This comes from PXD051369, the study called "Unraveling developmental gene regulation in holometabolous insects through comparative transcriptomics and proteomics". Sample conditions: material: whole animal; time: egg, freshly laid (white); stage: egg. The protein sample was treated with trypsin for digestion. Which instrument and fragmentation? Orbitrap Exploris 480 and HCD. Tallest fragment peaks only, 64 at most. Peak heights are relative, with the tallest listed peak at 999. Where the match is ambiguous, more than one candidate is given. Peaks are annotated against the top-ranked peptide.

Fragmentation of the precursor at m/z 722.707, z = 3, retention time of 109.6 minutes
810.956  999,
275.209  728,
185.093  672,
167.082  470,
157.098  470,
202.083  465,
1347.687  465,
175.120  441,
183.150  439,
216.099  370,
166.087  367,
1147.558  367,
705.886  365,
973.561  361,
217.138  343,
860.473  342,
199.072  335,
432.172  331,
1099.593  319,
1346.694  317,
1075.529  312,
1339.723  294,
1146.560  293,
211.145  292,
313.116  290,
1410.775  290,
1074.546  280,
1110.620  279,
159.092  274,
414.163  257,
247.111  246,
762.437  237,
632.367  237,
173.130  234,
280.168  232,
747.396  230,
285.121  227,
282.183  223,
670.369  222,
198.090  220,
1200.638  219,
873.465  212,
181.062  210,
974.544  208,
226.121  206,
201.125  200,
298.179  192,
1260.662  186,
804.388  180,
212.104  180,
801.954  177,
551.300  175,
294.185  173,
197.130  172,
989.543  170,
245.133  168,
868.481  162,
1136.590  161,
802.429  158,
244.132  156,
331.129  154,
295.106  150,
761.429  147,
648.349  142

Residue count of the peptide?
Residue count: 20.

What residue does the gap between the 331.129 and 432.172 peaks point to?
Taking the difference yields 101.043, in agreement with threonine (T), residue mass 101.048.

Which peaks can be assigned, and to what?
275.209 [y2], 632.367 [y5], 747.396 [y6], 860.473 [y7], 973.561 [y8], 1110.620 [y9], 1339.723 [y12], 670.369 [y12++], 1410.775 [y13], 705.886 [y13++], 762.437 [y14++], 810.956 [y15++], 331.129 [b3], 432.172 [b4], 801.954 [y15-H2O++], 802.429 [y15-NH3++], 199.072 [b2-H2O], 313.116 [b3-H2O], 414.163 [b4-H2O], 282.183 [internal PLA]

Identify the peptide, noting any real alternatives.
[+42.0106]-SSNTNPLAGTAHLLDELDKK [very strong]

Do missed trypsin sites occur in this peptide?
Uncut after K19; total 1.

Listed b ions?
b3 and b4.